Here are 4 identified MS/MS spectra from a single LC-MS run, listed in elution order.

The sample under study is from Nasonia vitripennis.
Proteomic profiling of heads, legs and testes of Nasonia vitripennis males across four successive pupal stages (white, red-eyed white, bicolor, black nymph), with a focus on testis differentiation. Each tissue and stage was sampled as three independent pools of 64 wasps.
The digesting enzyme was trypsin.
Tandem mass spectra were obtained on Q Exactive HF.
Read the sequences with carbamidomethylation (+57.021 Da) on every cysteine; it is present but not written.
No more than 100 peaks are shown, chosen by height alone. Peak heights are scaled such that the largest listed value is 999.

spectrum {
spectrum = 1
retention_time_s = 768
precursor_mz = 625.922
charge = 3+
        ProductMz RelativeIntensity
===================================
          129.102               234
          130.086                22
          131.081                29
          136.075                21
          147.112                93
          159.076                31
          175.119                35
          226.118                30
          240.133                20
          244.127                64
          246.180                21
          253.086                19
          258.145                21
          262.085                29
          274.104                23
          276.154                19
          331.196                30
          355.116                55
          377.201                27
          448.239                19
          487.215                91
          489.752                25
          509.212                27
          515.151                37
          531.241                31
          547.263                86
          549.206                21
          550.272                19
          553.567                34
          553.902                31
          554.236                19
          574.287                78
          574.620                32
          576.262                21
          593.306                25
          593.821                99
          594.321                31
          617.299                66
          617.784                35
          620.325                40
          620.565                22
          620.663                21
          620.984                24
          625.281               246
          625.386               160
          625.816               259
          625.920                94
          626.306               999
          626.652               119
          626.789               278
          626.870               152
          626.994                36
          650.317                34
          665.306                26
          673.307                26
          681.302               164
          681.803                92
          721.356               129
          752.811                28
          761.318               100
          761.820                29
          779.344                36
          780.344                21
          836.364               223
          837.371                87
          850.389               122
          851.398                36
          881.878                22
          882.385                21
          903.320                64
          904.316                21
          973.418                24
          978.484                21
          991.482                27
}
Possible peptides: {"CGHCPAGYHGNGVSCSR": "confident, 99%"}
Theoretical neutral mass: 1874.7359 Da | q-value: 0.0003 | Neutral mass: 1874.744 Da
Explained peaks: y1 +R at 175.119; y4 +SCS at 509.212; y6 +GV at 665.306; y7 +N at 779.344; y8 +G at 836.364; y9 +H at 973.418; y9^2 at 487.215; y13^2 at 681.302; y14^2 +C at 761.318; y15^3 +H at 553.567; b3 +CGH at 355.116; b4 +C at 515.151; b8 at 903.320; b10^2 +HG at 549.206; y14-NH3^2 at 752.811; parent^3 at 625.920; int(PAG) at 226.118; int(GVS) at 244.127; imm Y at 136.075; y15^3 isotope at 553.902; y15^3 2nd isotope at 554.236; y13^2 isotope at 681.803; y14^2 isotope at 761.820; y7 isotope at 780.344; y8 isotope at 837.371; b8 isotope at 904.316

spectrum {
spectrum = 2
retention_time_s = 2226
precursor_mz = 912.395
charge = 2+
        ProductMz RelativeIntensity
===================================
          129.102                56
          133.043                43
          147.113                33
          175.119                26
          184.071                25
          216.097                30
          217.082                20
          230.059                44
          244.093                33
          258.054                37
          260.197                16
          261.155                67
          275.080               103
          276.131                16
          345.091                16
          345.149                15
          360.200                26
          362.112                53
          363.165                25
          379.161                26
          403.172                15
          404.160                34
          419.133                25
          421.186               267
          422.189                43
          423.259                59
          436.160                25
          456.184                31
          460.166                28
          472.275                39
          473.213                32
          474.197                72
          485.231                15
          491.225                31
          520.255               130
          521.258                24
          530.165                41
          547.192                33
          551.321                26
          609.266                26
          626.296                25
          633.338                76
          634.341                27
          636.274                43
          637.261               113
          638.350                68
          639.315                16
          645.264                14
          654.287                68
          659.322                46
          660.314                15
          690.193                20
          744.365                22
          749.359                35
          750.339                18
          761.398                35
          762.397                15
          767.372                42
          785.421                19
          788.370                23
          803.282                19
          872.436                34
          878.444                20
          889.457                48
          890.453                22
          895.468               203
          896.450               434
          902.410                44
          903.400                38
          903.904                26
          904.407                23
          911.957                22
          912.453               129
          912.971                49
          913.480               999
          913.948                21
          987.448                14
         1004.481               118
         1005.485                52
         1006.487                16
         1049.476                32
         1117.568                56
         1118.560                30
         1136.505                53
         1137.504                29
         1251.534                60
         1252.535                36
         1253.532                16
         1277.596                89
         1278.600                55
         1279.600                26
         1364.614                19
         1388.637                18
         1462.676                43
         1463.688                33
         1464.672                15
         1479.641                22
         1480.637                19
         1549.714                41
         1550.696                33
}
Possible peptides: {"CNSGQCIDQQLVCNK": "confident, 99%"}
Theoretical neutral mass: 1822.7760 Da | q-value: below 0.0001 | Organism: Nasonia vitripennis | Neutral mass: 1822.775 Da
Explained peaks: y1 +K at 147.113; y2 +N at 261.155; y3 +C at 421.186; y4 +V at 520.255; y5 +L at 633.338; y6 +Q at 761.398; y7 +Q at 889.457; y8 +D at 1004.481; y9 +I at 1117.568; y10 +C at 1277.596; y12 +GQ at 1462.676; y13 +S at 1549.714; b2 +CN at 275.080; b3 +S at 362.112; b4 +G at 419.133; b5 +Q at 547.192; y1-H2O at 129.102; y3-H2O at 403.172; y3-NH3 at 404.160; y6-NH3 at 744.365; y7-NH3 at 872.436; y8-NH3 at 987.448; y11-NH3 at 1388.637; b2-NH3 at 258.054; b5-NH3 at 530.165; b6-NH3 at 690.193; b7-NH3 at 803.282; a1 at 133.043; int(DQ-CO) at 216.097; int(DQ) at 244.093; int(IDQQ) at 485.231; y3 isotope at 422.189; y4 isotope at 521.258; y5 isotope at 634.341; y6 isotope at 762.397; y7 isotope at 890.453; y8 isotope at 1005.485; y8 2nd isotope at 1006.487; y10 isotope at 1278.600; y10 2nd isotope at 1279.600; y12 isotope at 1463.688

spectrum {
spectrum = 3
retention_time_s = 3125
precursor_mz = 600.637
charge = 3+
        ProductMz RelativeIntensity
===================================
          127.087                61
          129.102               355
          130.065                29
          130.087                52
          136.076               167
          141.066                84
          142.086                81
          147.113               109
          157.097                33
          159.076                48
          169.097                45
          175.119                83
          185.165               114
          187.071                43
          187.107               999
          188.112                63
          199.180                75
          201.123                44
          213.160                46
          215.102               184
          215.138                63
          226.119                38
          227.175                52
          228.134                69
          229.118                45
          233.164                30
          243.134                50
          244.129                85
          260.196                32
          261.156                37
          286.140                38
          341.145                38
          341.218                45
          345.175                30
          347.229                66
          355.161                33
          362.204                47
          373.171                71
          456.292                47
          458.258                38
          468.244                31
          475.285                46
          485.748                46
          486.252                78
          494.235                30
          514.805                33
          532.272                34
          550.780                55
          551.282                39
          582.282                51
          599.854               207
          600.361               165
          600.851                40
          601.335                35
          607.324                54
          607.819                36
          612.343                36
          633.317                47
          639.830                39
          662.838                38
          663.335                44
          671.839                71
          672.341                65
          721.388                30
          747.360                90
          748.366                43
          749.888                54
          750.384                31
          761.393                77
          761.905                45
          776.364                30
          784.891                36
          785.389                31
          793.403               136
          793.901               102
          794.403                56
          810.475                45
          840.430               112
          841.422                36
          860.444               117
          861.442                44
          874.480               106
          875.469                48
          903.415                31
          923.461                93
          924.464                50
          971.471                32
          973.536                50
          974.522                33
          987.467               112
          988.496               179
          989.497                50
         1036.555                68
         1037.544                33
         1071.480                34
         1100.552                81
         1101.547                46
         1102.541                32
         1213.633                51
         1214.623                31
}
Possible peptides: {"DVSGVELLM(+15.99)NNHQSLK": "confident, 99%"}
Theoretical neutral mass: 1798.8883 Da | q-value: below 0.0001 | Neutral mass: 1798.889 Da
Explained peaks: y1 +K at 147.113; y2 +L at 260.196; y3 +S at 347.229; y4 +Q at 475.285; y5 +H at 612.343; y7 +NN at 840.430; y8 +M(+15.99) at 987.467; y8^2 at 494.235; y9 +L at 1100.552; y9^2 at 550.780; y10 +L at 1213.633; y10^2 at 607.324; y11^2 +E at 671.839; y13^2 +GV at 749.888; y14^2 +S at 793.403; b2 +DV at 215.102; y1-H2O at 129.102; y1-NH3 at 130.087; y4-NH3 at 458.258; y9-CH4SO at 1036.555; y11-H2O^2 at 662.838; y11-NH3^2 at 663.335; y14-NH3^2 at 784.891; b4-H2O at 341.145; a2 at 187.107; int(VSG-H2O) at 226.119; int(VSG) at 244.129; int(GVE) at 286.140; int(SGVE) at 373.171; a2 isotope at 188.112; y9^2 isotope at 551.282; y11^2 isotope at 672.341; y13^2 isotope at 750.384; y14-NH3^2 isotope at 785.389; y14^2 isotope at 793.901; y14^2 2nd isotope at 794.403; y9 isotope at 1101.547

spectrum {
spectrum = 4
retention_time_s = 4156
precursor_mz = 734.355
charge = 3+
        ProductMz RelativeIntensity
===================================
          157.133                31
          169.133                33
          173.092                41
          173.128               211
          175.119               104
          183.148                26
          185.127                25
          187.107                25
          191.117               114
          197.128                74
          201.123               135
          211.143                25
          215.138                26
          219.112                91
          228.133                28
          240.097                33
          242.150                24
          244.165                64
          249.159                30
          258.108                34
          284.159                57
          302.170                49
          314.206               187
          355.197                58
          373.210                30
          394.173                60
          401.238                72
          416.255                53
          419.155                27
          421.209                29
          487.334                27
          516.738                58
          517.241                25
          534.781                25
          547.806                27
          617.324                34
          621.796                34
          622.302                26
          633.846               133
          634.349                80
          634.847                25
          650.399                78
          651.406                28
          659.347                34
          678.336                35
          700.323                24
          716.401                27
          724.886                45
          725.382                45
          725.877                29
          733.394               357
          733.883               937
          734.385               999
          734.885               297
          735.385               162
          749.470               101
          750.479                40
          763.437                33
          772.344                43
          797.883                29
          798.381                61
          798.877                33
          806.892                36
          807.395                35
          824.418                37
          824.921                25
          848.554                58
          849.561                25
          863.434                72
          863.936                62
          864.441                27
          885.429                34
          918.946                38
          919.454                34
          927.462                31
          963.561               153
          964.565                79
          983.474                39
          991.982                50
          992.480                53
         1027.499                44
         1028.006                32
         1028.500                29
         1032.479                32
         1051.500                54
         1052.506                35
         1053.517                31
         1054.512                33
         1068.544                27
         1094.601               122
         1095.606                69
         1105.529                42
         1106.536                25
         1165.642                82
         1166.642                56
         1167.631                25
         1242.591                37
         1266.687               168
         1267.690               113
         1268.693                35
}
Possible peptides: {"FAEQLQELHEQLNNICSK": "probable, 90%"}
Theoretical neutral mass: 2200.0583 Da | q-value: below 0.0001 | Organism: Nasonia vitripennis | Neutral mass: 2200.043 Da
Explained peaks: y3 +CSK at 394.173; y9 at 1105.529; y10 +H at 1242.591; y10^2 at 621.796; y11^2 +L at 678.336; y13^2 +QE at 806.892; y14^2 +L at 863.434; y15^2 +Q at 927.462; y16^2 +E at 991.982; y17^2 +A at 1027.499; b2 +FA at 219.112; y13-H2O^2 at 797.883; y13-NH3^2 at 798.381; y15-NH3^2 at 918.946; y16-NH3^2 at 983.474; b6-NH3 at 700.323; a2 at 191.117; y10^2 isotope at 622.302; y13-NH3^2 isotope at 798.877; y13^2 isotope at 807.395; y14^2 isotope at 863.936; y14^2 2nd isotope at 864.441; y15-NH3^2 isotope at 919.454; y16^2 isotope at 992.480; y17^2 isotope at 1028.006; y17^2 2nd isotope at 1028.500; y9 isotope at 1106.536
Looks chimeric with: TVTAMDVVYALKR/2 at m/z 733.91, with y1 at 175.119; b2 at 201.123; b3 at 302.170; b4 at 373.210; y4 at 487.334; y5 at 650.399; y6 at 749.470; y8 at 963.561; y9 at 1094.601; y10 at 1165.642; y11 at 1266.687